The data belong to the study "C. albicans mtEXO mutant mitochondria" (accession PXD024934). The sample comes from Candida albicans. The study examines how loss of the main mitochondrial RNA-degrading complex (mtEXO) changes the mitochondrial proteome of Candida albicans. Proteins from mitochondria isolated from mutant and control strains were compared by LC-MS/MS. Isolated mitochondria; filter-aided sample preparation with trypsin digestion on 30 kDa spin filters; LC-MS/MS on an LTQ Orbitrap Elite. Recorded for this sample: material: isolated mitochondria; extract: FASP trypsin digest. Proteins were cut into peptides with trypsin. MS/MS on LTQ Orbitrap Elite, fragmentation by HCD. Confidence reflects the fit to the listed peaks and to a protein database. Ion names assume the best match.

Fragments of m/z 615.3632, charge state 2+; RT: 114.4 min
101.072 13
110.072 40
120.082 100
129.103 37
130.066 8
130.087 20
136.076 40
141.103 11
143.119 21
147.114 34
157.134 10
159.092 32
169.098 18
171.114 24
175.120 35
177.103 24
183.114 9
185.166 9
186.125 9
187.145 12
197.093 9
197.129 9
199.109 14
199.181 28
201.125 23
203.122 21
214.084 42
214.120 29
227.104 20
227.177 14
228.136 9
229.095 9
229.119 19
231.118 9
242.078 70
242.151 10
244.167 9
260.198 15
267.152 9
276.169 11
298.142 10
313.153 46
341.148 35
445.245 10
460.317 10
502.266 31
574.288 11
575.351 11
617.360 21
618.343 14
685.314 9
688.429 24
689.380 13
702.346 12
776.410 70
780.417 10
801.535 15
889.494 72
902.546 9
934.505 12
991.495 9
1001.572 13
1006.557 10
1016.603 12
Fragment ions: y1-H2O = 129.103, y1-NH3 = 130.087, y1 = 147.114, a2 = 186.125, b2-NH3 = 197.093, b2 = 214.120, y2 = 260.198, y4 = 460.317, y6 = 688.429, y9 = 1016.603
Leading candidate: VNNTLLDSLIK
Match confidence: very likely
Modified residues: none; Bonds covered: 5 of 10; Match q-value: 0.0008; Source protein: Cullin-associated NEDD8-dissociated protein 1 (TIP120, Q5ADW3); Species: Candida albicans